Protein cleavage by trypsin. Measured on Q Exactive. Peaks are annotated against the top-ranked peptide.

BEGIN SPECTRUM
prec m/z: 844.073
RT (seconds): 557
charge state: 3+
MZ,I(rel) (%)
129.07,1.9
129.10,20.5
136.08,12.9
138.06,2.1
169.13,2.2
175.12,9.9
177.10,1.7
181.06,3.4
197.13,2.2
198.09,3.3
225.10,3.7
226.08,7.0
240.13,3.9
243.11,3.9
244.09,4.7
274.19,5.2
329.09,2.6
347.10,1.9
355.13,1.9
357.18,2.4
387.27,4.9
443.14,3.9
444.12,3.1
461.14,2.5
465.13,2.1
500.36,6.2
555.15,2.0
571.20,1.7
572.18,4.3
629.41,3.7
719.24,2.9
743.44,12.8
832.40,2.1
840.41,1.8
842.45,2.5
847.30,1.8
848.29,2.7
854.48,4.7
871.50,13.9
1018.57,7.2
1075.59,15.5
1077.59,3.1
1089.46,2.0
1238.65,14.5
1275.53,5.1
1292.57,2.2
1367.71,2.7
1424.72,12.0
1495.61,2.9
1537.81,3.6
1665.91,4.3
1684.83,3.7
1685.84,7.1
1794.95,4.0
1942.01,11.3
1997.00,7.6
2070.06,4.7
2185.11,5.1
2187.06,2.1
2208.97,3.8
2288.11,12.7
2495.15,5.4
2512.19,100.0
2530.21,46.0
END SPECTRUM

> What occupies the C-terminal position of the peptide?
Arginine, R.

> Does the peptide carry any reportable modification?
No modifications to list.

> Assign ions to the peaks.
175.12 [y(1)+], 274.19 [y(2)+], 387.27 [y(3)+], 500.36 [y(4)+], 629.41 [y(5)+], 743.44 [y(6)+], 871.50 [y(7)+], 1018.57 [y(8)+], 1075.59 [y(9)+], 1238.65 [y(10)+], 1367.71 [y(11)+], 1424.72 [y(12)+], 1537.81 [y(13)+], 1665.91 [y(14)+], 1794.95 [y(15)+], 1942.01 [y(16)+], 2070.06 [y(17)+], 2185.11 [y(18)+], 2288.11 [y(19)+], 243.11 [b(2)+], 461.14 [b(4)+], 1292.57 [b(11)+], 854.48 [y(7)-NH3+], 225.10 [b(2)-H2O+], 226.08 [b(2)-NH3+], 329.09 [b(3)-NH3+], 443.14 [b(4)-H2O+], 444.12 [b(4)-NH3+], 571.20 [b(5)-H2O+], 572.18 [b(5)-NH3+], 719.24 [b(6)-NH3+], 847.30 [b(7)-H2O+], 848.29 [b(7)-NH3+], 1089.46 [b(9)-NH3+], 1275.53 [b(11)-NH3+], 1495.61 [b(13)-NH3+], 2530.21 [p+], 244.09 [internal DQ], 347.10 [internal CDQ], 357.18 [internal NEL], 136.08 [imm(Y)]

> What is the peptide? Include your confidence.
  QNCDQFEKLGEYGFQNELIVR, probability 0.99

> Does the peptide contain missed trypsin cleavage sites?
1 in total, after K8.

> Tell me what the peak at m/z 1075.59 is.
The signal at m/z 1075.59 corresponds to y(9)+, namely the last 9 residues (GFQNELIVR), charge 1+.

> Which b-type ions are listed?
b2, b4 and b11.

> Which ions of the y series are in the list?
y1, y2, y3, y4, y5, y6, y7, y8, y9, y10, y11, y12, y13, y14, y15, y16, y17, y18 and y19.